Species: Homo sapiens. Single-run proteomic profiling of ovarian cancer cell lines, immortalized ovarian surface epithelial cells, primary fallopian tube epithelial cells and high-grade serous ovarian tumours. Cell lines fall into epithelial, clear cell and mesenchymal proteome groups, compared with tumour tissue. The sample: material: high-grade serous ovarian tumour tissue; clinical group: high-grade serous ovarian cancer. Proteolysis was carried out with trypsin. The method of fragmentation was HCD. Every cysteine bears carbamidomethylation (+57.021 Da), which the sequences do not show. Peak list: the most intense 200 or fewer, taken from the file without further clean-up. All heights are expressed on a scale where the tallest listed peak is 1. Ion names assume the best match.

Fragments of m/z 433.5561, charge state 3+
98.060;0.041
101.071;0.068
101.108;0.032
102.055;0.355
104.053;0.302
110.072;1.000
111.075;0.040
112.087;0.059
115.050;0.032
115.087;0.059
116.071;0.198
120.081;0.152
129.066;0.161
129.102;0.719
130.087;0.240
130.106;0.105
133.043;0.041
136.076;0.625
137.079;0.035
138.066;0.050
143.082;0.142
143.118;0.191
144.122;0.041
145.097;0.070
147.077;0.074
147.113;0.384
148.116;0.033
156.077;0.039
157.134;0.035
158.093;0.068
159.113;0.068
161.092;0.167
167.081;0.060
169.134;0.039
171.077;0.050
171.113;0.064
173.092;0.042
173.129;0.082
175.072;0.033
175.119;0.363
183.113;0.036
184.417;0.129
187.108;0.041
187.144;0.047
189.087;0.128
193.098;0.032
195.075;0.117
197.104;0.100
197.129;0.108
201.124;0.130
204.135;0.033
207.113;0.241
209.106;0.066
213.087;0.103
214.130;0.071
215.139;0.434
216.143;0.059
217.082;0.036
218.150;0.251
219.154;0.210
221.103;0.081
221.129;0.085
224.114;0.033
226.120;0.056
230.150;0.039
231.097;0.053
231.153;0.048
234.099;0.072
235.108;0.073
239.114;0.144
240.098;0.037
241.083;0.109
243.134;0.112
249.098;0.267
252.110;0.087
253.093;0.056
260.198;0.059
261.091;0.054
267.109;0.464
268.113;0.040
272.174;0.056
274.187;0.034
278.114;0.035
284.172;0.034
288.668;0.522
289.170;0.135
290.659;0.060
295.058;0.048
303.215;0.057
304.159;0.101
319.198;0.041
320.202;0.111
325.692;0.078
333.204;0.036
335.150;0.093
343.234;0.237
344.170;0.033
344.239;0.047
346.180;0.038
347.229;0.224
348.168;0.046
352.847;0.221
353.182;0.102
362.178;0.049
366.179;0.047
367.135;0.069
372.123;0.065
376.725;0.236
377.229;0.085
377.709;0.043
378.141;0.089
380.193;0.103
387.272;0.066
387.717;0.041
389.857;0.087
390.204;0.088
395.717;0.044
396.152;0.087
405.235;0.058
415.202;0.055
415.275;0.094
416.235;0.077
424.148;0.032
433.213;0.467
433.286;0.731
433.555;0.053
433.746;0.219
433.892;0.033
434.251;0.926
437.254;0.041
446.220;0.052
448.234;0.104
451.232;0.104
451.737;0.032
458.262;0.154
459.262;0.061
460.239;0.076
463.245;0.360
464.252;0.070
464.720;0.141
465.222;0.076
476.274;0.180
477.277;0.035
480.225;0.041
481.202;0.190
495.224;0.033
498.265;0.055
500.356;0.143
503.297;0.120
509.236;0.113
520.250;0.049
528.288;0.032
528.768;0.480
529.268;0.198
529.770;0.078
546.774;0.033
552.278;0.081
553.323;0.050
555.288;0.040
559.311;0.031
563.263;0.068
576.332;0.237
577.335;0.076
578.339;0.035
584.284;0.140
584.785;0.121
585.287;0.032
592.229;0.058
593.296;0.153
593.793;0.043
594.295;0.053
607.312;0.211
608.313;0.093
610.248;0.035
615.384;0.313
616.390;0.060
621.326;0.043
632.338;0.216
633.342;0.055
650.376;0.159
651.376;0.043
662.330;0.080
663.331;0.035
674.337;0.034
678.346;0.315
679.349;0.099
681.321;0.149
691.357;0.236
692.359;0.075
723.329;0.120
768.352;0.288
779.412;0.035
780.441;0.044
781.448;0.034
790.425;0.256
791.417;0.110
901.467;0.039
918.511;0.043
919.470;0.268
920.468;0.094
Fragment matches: 101.108 (immonium K), 102.055 (immonium E), 110.072 (immonium H), 111.075 (immonium H+i), 112.087 (immonium R-17), 129.102 (y1-18), 130.087 (y1-17), 130.106 (y1-18+i), 133.043 (immonium C(cam)), 147.113 (y1), 148.116 (y1+i), 215.139 (a2), 216.143 (a2+i), 243.134 (b2), 288.668 (y4^2), 289.170 (y4^2+i), 303.215 (y2), 346.180 (y5^2), 348.168 (int HEV-18), 352.847 (y8^3), 353.182 (y8^3+i), 366.179 (int HEV), 378.141 (int EHE-18), 380.193 (b3), 395.717 (y6^2), 396.152 (int EHE), 433.555 (precursor^3), 433.892 (precursor^3+i), 446.220 (y3-17), 451.232 (y7-18^2), 451.737 (y7-18^2+i), 460.239 (y7^2), 463.245 (y3), 464.252 (y3+i), 481.202 (int HEVD), 495.224 (int EHEV), 509.236 (b4), 520.250 (y8-17^2), 528.768 (y8^2), 529.268 (y8^2+i), 529.770 (y8^2+2i), 576.332 (y4), 577.335 (y4+i), 578.339 (y4+2i), 584.284 (y9-18^2), 584.785 (y9-18^2+i), 585.287 (y9-18^2+2i), 691.357 (y5), 692.359 (y5+i), 723.329 (b6), 790.425 (y6), 919.470 (y7), 920.468 (y7+i)
Peptide call: LEHEVDLCRK
Match confidence: confident
Chemical formula: C54H91N17O18S; Bonds covered: 8 of 9; Source protein: E3 ubiquitin-protein ligase HUWE1 (HUWE1, Q7Z6Z7); Protein positions: 460-469; Observed mass: 1297.646 Da